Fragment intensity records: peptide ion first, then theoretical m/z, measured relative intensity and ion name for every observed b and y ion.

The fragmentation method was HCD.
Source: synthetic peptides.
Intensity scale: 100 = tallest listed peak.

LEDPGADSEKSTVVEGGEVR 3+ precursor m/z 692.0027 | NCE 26
{175.119, 2} y1
{243.134, 26} b2
{274.187, 4} y2
{358.161, 26} b3
{373.196, 3} y7(2+)
{460.251, 2} y4
{517.273, 18} y5
{583.272, 3} b6
{615.778, 1} b12(2+)
{646.315, 23} y6
{665.312, 5} b13(2+)
{688.854, 5} y13(2+)
{698.299, 2} b7
{714.846, 2} b14(2+)
{745.384, 20} y7
{746.368, 12} y14(2+)
{779.368, 2} b15(2+)
{781.886, 4} y15(2+)
{810.397, 13} y16(2+)
{844.452, 6} y8
{858.924, 100} y17(2+)
{916.437, 59} y18(2+)
{945.500, 2} y9
{980.958, 11} y19(2+)
{1032.532, 3} y10
{1329.617, 2} b13

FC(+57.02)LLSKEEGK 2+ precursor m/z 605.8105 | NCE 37
{147.113, 11} y1
{204.134, 32} y2
{308.106, 100} b2
{333.177, 23} y3
{395.719, 2} y7(2+)
{421.190, 25} b3
{452.261, 5} y8(2+)
{462.219, 30} y4
{532.276, 21} y9(2+)
{534.274, 2} b4
{590.314, 23} y5
{677.346, 68} y6
{790.430, 61} y7
{878.444, 3} b7
{903.515, 47} y8
{1007.487, 1} b8
{1063.545, 8} y9

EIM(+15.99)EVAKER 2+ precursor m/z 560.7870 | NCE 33
{175.119, 37} y1
{243.134, 13} b2
{304.162, 18} y2
{390.169, 11} b3
{432.257, 26} y3
{439.724, 59} y7(2+)
{496.266, 22} y8(2+)
{503.294, 100} y4
{602.362, 56} y5
{731.405, 69} y6
{878.440, 49} y7

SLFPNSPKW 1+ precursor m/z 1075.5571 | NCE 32
{201.123, 9} b2
{333.192, 17} y2
{348.192, 5} b3
{430.245, 55} y3
{517.277, 25} y4
{646.320, 9} b6
{728.373, 100} y6
{875.441, 31} y7

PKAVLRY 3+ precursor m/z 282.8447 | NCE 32
{182.081, 8} y1
{226.155, 27} b2
{297.192, 28} b3
{338.182, 100} y2
{396.261, 5} b4
{451.266, 96} y3
{550.335, 9} y4
{621.372, 13} y5

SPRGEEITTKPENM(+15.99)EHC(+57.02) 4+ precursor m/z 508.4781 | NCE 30
{179.048, 10} y1
{185.092, 1} b2
{264.132, 5} b5(2+)
{316.107, 5} y2
{328.654, 17} b6(2+)
{385.196, 2} b7(2+)
{398.215, 1} b4
{421.510, 3} y10(3+)
{435.719, 4} b8(2+)
{445.150, 1} y3
{466.665, 9} y7(2+)
{527.257, 17} b5
{530.713, 16} y8(2+)
{581.237, 21} y9(2+)
{592.185, 3} y4
{616.273, 2} y15(3+)
{631.761, 82} y10(2+)
{648.624, 6} y16(3+)
{656.300, 100} b6
{688.303, 10} y11(2+)
{706.228, 3} y5
{769.384, 11} b7
{835.271, 2} y6
{932.324, 38} y7
{1060.419, 2} y8

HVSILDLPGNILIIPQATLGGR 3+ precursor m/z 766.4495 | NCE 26
{237.135, 3} b2
{289.162, 1} y3
{400.225, 29} y8(2+)
{437.251, 1} b4
{438.253, 1} b8(2+)
{456.767, 8} y9(2+)
{503.294, 3} y5
{523.785, 11} b10(2+)
{550.335, 1} b5
{574.331, 4} y6
{580.327, 68} b11(2+)
{636.869, 29} b12(2+)
{665.362, 7} b6
{693.411, 10} b13(2+)
{702.389, 3} y7
{749.953, 2} b14(2+)
{760.451, 5} y15(2+)
{778.446, 26} b7
{799.442, 100} y8
{912.526, 29} y9
{932.520, 2} b9
{1025.610, 28} y10
{1046.563, 18} b10
{1138.694, 15} y11
{1159.647, 17} b11
{1272.731, 13} b12
{1385.815, 9} b13
{1498.899, 8} b14

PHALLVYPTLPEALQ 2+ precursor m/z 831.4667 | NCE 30
{147.076, 86} y1
{235.119, 25} b2
{260.160, 43} y2
{306.156, 14} b3
{331.198, 10} y3
{397.732, 2} b7(2+)
{419.240, 27} b4
{446.258, 2} b8(2+)
{460.240, 2} y4
{532.324, 47} b5
{553.324, 4} b10(2+)
{557.293, 100} y5
{601.850, 3} b11(2+)
{631.393, 87} b6
{666.372, 10} b12(2+)
{670.377, 9} y6
{701.890, 8} b13(2+)
{794.456, 89} b7
{868.477, 20} y8
{891.509, 4} b8
{992.556, 16} b9
{1031.541, 9} y9
{1105.641, 73} b10
{1331.736, 6} b12
{1402.773, 16} b13
{1515.857, 8} b14

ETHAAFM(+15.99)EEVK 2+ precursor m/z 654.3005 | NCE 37
{147.113, 100} y1
{231.098, 4} b2
{246.181, 82} y2
{329.153, 1} b6(2+)
{368.156, 77} b3
{375.224, 20} y3
{402.671, 9} b7(2+)
{439.194, 51} b4
{467.192, 4} b8(2+)
{504.266, 22} y4
{510.231, 49} b5
{539.255, 33} y9(2+)
{589.779, 4} y10(2+)
{651.302, 12} y5
{657.299, 27} b6
{798.370, 15} y6
{804.334, 15} b7
{869.407, 40} y7
{933.377, 13} b8
{940.444, 39} y8
{1062.420, 7} b9
{1077.503, 4} y9